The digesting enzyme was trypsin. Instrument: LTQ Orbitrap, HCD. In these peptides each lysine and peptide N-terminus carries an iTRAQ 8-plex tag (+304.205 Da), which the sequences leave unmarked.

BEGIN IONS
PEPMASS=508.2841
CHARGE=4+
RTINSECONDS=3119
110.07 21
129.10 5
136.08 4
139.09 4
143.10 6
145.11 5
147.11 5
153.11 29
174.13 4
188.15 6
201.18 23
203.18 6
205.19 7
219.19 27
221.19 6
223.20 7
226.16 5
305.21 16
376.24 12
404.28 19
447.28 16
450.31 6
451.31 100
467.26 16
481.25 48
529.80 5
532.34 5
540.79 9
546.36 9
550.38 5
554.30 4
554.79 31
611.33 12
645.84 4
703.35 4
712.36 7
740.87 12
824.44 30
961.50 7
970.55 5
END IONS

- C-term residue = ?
  Lysine, symbol K.

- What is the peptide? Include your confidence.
  AAVYN(deam)HFISDGVK (95%)

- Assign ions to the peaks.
  451.31 y(1), 226.16 y(1)^2, 550.38 y(2), 376.24 b(1), 447.28 b(2), 546.36 b(3), 824.44 b(5), 961.50 b(6), 481.25 b(6)^2, 554.79 b(7)^2, 611.33 b(8)^2, 712.36 b(10)^2, 740.87 b(11)^2, 645.84 b(9)-H2O^2, 703.35 b(10)-H2O^2, 110.07 H immonium, 136.08 Y immonium, 305.21 intact tag

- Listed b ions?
  b1, b2, b3, b5, b6, b7, b8, b10 and b11.

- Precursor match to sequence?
  Since the calculated m/z is 508.2846, the error works out to -1.0 ppm.

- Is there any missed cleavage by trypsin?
  It has none.

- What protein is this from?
  Complement C3 (C3, Q2UVX4), residues 913 to 925.